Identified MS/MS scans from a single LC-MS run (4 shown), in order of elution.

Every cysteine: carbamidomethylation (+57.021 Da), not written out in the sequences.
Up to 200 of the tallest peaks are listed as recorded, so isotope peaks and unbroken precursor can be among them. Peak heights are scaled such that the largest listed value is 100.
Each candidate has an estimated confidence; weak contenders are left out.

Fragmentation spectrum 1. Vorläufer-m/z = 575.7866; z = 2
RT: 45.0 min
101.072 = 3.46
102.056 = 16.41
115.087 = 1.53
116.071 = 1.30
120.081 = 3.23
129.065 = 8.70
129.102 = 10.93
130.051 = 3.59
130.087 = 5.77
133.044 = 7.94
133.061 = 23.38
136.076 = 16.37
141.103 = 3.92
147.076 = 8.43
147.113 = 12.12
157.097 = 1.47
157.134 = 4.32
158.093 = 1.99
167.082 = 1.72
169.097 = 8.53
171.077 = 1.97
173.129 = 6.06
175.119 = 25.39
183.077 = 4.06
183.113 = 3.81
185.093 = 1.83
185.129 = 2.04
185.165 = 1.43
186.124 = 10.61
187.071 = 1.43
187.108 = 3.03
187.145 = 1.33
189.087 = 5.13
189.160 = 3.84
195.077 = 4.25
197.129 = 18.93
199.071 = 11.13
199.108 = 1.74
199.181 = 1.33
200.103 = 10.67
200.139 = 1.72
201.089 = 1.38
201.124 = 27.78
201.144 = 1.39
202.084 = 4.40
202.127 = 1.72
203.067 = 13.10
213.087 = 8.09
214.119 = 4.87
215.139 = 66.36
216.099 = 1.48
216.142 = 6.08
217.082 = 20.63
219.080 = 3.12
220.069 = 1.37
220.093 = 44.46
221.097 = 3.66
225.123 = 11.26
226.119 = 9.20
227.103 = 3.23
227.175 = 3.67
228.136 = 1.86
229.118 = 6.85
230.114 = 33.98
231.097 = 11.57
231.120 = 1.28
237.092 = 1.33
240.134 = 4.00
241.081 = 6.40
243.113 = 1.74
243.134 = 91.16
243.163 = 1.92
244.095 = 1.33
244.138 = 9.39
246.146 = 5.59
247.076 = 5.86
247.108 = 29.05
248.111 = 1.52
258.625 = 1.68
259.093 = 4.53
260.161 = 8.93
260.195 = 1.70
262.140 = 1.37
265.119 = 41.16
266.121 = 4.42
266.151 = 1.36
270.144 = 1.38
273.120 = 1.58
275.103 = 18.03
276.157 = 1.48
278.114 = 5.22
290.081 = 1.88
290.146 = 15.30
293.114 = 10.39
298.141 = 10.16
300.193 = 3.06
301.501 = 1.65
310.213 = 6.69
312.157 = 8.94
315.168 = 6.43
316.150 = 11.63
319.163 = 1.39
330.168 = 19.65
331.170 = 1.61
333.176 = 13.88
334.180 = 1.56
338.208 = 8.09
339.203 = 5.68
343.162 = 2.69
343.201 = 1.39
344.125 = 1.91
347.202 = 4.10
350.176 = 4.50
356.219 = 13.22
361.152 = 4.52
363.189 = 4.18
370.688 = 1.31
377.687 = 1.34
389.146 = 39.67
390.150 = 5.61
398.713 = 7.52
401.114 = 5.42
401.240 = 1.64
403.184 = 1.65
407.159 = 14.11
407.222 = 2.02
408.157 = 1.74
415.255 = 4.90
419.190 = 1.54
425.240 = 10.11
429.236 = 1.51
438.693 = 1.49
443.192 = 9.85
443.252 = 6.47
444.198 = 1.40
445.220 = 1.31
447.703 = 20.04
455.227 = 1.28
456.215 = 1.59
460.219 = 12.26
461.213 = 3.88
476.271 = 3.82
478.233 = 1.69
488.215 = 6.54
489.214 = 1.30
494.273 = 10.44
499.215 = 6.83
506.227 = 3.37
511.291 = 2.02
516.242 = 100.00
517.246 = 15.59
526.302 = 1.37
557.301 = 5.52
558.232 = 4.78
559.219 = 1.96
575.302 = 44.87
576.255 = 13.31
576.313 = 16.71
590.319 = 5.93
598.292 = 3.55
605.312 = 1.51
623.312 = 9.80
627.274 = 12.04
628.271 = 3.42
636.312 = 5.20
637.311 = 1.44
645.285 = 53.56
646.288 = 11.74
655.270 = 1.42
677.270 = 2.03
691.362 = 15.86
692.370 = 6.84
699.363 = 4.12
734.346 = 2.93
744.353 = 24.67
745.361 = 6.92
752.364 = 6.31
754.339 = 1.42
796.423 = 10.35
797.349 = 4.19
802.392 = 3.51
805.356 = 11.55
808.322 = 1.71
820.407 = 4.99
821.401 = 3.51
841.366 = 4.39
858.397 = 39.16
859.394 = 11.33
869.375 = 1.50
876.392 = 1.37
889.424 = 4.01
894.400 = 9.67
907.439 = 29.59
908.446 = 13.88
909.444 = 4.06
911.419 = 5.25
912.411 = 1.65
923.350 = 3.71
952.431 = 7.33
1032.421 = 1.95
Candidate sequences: {"EISETNESLK picked at isotope +1": "99%"}
Molecular formula: C47H80N12O21 | Share of listed intensity explained: 20% | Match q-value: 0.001 | Residues the ladder does not order: E1-I2, E7-S8
Peak labels:
  243.134 b2
  215.139 a2
  907.439 y8
  330.168 b3
  102.056 a1
  691.362 y6
  908.446 y8 M+1
  147.113 y1
  225.123 b2-18
  129.102 y1-18
  244.138 b2 M+1
  312.157 b3-18
  692.370 y6 M+1
  216.142 a2 M+1
  590.319 y5
  130.087 y1-17
  820.407 y7
  909.444 y8 M+2
  889.424 y8-18
  476.271 y4
  802.392 y7-18
  260.195 y2
  331.170 b3 M+1
  445.220 y8-18(2+)

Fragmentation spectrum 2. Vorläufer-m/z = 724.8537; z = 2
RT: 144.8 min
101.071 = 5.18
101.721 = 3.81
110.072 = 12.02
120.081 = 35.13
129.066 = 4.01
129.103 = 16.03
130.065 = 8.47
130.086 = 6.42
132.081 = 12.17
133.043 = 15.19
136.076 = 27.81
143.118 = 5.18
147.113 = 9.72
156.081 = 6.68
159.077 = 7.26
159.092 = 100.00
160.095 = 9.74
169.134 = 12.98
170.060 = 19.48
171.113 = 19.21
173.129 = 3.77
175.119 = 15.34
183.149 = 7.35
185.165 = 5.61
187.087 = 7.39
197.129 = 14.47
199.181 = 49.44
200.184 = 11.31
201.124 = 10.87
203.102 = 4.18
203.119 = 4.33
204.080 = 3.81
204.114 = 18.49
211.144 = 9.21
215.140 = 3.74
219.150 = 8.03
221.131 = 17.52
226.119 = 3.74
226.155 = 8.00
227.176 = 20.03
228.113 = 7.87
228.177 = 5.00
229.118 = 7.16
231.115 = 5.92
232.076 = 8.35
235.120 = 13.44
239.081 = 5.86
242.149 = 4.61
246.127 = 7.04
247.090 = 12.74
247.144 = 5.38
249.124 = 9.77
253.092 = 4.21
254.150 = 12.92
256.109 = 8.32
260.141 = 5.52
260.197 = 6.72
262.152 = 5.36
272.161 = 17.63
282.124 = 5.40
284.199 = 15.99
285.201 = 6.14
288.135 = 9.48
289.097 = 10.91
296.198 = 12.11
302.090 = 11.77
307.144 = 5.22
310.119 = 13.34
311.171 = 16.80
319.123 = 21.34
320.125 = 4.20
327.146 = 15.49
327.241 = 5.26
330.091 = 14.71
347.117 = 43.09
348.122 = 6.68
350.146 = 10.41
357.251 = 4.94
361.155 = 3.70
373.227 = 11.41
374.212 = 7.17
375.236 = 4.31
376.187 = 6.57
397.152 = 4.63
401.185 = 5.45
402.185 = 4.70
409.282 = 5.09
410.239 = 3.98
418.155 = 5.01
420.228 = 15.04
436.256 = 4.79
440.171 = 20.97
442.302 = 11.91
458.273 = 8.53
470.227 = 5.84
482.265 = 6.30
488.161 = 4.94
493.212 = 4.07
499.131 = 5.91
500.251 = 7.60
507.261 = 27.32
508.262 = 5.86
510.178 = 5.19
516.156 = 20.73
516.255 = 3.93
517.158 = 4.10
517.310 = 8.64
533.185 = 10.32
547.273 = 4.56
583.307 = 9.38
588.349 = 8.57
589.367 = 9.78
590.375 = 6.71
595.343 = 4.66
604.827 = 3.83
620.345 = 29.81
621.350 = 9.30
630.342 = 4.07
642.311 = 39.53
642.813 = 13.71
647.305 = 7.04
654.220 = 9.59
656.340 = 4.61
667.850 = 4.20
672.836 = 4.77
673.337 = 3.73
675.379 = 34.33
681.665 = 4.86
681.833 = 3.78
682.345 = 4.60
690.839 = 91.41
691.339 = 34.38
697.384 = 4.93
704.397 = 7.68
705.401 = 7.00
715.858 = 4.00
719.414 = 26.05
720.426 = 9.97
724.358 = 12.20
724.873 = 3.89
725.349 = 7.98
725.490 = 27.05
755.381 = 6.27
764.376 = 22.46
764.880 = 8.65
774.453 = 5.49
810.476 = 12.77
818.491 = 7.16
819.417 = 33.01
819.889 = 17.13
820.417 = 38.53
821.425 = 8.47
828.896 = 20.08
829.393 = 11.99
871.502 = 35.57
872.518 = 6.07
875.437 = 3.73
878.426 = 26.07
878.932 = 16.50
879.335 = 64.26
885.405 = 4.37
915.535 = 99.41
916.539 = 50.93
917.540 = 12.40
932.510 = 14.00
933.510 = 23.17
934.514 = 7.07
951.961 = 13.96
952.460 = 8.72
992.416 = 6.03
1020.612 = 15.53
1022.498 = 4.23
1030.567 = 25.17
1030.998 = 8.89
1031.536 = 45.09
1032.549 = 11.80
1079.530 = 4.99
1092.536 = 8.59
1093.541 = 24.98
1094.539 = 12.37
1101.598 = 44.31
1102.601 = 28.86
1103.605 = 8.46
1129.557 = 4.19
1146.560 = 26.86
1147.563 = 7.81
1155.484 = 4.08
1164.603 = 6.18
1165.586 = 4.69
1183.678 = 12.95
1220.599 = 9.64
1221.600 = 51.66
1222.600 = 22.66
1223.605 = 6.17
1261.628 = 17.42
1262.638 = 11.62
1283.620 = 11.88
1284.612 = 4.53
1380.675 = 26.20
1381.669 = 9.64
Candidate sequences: {"WCADPVVLSCLK picked at isotope +1": "90%"}
Molecular formula: C64H102N16O18S2 | Share of listed intensity explained: 26% | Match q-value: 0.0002 | Source protein: E3 ubiquitin-protein ligase (UBR1, A0A8V0ZM17) | Residues the ladder does not order: none
Peak labels:
  159.092 imm W
  915.535 y8
  916.539 y8 M+1
  1101.598 y10
  347.117 b2
  620.345 y5
  1102.601 y10 M+1
  507.261 y4
  719.414 y6
  1030.567 y9
  319.123 a2
  1261.628 y11
  129.103 y1-18
  133.043 imm C(cam)
  420.228 y3
  917.540 y8 M+2
  724.358 prec(2+)
  296.198 PVV internal
  1262.638 y11 M+1
  533.185 b4
  160.095 imm W M+1
  147.113 y1
  621.350 y5 M+1
  458.273 y8(2+)
  1103.605 y10 M+2
  818.491 y7
  260.197 y2
  348.122 b2 M+1
  130.086 y1-17
  508.262 y4 M+1
  409.282 PVVL internal
  418.155 b3
  320.125 a2 M+1
  361.155 LSC internal

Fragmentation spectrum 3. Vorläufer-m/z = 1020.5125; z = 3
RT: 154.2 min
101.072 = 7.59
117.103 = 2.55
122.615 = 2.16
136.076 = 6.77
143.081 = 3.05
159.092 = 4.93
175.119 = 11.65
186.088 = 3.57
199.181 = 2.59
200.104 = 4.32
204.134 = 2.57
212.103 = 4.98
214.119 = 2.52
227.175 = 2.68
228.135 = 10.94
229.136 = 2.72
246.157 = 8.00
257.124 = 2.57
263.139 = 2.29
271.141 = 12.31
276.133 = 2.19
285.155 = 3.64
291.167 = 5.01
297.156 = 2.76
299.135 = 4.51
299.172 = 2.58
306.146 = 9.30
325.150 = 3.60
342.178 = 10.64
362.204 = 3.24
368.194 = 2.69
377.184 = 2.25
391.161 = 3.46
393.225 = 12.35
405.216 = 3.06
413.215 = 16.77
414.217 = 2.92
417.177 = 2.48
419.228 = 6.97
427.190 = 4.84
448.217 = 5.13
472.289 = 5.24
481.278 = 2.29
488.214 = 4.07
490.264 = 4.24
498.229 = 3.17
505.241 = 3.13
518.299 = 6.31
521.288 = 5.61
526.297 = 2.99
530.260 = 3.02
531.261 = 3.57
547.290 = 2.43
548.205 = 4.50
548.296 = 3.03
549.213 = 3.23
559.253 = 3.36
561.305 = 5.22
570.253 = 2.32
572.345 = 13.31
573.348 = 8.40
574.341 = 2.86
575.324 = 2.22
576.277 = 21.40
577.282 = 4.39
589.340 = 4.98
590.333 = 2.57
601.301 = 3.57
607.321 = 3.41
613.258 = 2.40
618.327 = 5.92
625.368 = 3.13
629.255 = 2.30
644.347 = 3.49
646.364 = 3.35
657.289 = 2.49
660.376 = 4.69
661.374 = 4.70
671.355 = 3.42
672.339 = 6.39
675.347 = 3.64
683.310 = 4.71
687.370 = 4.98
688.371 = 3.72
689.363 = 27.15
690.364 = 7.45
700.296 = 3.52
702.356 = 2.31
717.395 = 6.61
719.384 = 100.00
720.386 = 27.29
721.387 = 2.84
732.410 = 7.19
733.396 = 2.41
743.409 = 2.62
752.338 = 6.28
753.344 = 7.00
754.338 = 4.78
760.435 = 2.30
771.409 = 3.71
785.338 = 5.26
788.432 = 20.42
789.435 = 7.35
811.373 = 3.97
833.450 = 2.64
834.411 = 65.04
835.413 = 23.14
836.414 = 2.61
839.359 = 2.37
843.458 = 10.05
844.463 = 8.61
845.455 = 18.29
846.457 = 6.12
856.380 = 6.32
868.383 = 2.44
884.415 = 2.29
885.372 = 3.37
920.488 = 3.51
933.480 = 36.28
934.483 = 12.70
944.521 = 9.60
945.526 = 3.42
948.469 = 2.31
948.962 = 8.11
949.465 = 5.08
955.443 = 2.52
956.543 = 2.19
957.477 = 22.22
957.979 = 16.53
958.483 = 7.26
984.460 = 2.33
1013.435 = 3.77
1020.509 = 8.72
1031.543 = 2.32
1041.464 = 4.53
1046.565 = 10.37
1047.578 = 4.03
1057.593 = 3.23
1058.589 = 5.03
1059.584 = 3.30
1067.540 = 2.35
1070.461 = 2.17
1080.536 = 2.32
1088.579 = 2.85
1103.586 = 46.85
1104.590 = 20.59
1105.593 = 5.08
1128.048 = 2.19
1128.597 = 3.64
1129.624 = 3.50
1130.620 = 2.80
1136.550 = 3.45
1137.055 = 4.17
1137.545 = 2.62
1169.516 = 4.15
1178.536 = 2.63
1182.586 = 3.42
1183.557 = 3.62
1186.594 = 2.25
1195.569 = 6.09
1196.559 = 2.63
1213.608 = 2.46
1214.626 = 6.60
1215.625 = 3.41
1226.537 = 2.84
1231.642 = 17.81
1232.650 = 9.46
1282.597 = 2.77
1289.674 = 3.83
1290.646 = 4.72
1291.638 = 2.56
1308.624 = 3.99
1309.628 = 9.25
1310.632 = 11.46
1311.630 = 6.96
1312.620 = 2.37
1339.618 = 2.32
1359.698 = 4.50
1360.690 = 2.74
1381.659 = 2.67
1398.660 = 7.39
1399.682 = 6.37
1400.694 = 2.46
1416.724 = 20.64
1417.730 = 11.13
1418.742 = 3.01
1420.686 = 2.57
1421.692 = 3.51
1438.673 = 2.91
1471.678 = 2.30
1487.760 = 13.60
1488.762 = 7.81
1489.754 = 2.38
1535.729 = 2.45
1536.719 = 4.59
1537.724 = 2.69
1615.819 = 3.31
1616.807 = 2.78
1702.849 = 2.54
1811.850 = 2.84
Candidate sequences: {"AAQAAYLVGVSDPNSQAGQQGLVDPTQFAR": "99%"}
Molecular formula: C132H207N39O45 | Precursor mass error: +1.6 ppm | Share of listed intensity explained: 64% | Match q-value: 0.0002 | Source protein: Talin-1 (TLN1, P54939) | Termini: one end was not made by the enzyme | Residues the ladder does not order: P13-N14, P25-T26
Peak labels:
  719.384 y6
  834.411 y7
  1103.586 y10
  933.480 y8
  720.386 y6 M+1
  689.363 b7
  835.413 y7 M+1
  957.477 y18(2+)
  576.277 b6
  1416.724 y13
  1104.590 y10 M+1
  788.432 b8
  845.455 b9
  1231.642 y11
  413.215 b5
  957.979 y18(2+) M+1
  1487.760 y14
  934.483 y8 M+1
  393.225 y3
  271.141 b3
  175.119 y1
  1417.730 y13 M+1
  342.178 b4
  1046.565 y9
  944.521 b10
  1232.650 y11 M+1
  306.146 AAY internal
  1020.509 prec(3+)
  948.962 y18-17(2+)
  246.157 y2
  1488.762 y14 M+1
  101.072 imm Q
  690.364 b7 M+1
  789.435 b8 M+1
  958.483 y18(2+) M+2
  419.228 AAYL internal
  136.076 imm Y
  1214.626 y11-17
  672.339 b7-17
  846.457 b9 M+1
  521.288 y4
  448.217 TQFA internal
  1105.593 y10 M+2
  949.465 y18-17(2+) M+1
  212.103 PN internal
  299.135 PNS internal
  1359.698 y12
  577.282 b6 M+1
  200.104 AQ internal
  1137.055 y22(2+) M+1
  1047.578 y9 M+1
  771.409 b8-17
  325.150 b4-17
  186.088 GQ internal
  1136.550 y22(2+)
  945.526 b10 M+1
  671.355 b7-18
  1215.625 y11-17 M+1
  607.321 y11-18(2+)
  559.253 b6-17
  1615.819 y15
  498.229 PNSQA internal
  143.081 b2
  1418.742 y13 M+2
  414.217 b5 M+1
  1811.850 b19-17
  721.387 y6 M+2
  1360.690 y12 M+1
  836.414 y7 M+2
  299.172 QGL internal
  257.124 QQ internal
  1702.849 y16
  1489.754 y14 M+2
  1031.543 b11
  948.469 y18-18(2+)
  702.356 y6-17
  760.435 a8
  377.184 TQF internal
  276.133 QF internal
  1128.048 y22-17(2+)

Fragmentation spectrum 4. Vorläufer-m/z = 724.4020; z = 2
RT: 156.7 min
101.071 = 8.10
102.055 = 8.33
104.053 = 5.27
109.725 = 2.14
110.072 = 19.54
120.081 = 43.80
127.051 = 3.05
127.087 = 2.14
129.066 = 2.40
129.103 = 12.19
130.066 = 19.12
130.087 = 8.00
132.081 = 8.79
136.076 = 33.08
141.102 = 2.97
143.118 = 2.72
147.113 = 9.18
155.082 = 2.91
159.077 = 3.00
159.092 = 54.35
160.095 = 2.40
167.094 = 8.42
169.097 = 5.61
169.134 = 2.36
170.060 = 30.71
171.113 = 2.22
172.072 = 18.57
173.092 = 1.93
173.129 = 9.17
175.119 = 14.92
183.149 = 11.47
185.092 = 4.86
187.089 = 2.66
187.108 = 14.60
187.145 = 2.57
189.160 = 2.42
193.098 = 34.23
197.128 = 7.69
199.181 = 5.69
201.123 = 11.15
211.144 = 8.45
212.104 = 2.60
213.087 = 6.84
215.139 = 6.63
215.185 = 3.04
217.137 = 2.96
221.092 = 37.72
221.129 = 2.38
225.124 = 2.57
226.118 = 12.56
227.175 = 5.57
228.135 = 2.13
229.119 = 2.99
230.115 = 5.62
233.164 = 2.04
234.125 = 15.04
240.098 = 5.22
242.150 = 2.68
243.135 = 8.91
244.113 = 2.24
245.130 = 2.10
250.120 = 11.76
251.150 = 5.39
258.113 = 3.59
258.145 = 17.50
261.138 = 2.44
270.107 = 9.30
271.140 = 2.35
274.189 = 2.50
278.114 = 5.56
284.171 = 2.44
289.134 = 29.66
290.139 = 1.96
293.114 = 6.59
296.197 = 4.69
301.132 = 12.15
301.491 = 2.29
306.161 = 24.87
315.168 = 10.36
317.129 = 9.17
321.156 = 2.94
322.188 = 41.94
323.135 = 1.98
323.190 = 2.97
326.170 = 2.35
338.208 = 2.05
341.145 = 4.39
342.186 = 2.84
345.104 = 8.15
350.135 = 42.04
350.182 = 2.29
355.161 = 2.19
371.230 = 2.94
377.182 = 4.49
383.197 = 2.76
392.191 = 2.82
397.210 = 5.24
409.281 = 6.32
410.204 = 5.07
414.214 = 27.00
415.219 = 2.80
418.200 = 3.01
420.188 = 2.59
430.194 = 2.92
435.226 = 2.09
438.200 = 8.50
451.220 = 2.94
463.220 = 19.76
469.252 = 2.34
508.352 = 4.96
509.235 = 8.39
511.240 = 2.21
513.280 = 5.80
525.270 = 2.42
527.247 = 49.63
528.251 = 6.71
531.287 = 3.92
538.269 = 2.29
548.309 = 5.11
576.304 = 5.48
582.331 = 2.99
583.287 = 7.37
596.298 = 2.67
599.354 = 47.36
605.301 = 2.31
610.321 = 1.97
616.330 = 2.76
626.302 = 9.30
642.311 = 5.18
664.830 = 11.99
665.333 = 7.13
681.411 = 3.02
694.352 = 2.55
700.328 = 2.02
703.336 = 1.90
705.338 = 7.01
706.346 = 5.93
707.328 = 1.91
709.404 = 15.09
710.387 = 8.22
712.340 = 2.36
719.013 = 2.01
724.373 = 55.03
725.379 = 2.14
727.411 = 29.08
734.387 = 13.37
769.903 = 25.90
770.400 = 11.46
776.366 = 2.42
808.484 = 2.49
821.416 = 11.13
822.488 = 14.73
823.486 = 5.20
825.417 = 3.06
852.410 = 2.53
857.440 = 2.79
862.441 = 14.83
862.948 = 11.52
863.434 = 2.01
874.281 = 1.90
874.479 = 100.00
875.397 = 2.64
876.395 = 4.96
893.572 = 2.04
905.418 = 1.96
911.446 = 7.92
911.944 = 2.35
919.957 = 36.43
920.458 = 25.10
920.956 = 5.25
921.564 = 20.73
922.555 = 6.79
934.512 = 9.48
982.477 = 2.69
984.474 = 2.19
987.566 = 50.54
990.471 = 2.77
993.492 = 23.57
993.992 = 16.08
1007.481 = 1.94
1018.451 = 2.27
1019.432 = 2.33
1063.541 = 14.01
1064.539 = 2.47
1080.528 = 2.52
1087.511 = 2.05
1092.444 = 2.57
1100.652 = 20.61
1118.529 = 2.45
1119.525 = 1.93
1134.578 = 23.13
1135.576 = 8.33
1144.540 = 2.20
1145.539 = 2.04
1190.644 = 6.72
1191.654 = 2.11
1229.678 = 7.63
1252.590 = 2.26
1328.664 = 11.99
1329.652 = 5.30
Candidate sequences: {"YHLPVVIVPDGPAA": "99%"}
Molecular formula: C69H106N16O18 | Precursor mass error: +1.6 ppm | Share of listed intensity explained: 14% | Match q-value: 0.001 | Termini: one end was not made by the enzyme | Residues the ladder does not order: Y1-H2, P4-V6, P12-A14
Peak labels:
  527.247 y6
  136.076 imm Y
  414.214 b3
  921.564 b8
  110.072 imm H
  258.145 y3
  709.404 b6
  822.488 b7
  301.132 b2
  315.168 y4
  509.235 y6-18
  1190.644 b11
  528.251 y6 M+1
  823.486 b7 M+1
  681.411 a6
  430.194 y5
  415.219 b3 M+1
  1191.654 b11 M+1

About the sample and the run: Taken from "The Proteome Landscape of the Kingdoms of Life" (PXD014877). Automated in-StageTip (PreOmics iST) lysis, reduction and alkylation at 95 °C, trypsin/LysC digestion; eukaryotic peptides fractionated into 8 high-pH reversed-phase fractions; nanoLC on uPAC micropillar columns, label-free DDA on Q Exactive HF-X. The sample: organism: Gallus gallus; fraction: high-pH fraction 7. The peptides come from proteins digested with trypsin. Method used for fragmentation: HCD.